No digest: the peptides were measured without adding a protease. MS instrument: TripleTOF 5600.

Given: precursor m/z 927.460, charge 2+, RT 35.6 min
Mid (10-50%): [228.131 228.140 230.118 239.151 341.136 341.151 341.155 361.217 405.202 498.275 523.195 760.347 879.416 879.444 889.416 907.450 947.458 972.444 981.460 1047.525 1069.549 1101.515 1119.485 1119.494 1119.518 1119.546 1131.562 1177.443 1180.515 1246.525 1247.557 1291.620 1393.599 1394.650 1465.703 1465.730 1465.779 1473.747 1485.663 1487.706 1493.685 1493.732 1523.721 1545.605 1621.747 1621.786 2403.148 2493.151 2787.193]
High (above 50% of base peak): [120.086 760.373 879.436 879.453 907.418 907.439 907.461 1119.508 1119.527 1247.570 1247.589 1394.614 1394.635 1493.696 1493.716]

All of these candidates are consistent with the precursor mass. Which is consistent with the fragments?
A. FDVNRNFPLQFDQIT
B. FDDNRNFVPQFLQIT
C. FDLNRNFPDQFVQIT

Result: C, FDLNRNFPDQFVQIT. Match counts for b and y ions: 2 for A, 2 for B and 7 for C.

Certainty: 99%
Fragment matches: 760.373 is b6, 907.439 is b7, 1119.518 is b9, 1247.589 is b10, 1394.650 is b11, 1493.716 is b12, 1621.786 is b13, 889.416 is b7-H2O, 1101.515 is b9-H2O, 879.444 is a7, 1465.730 is a12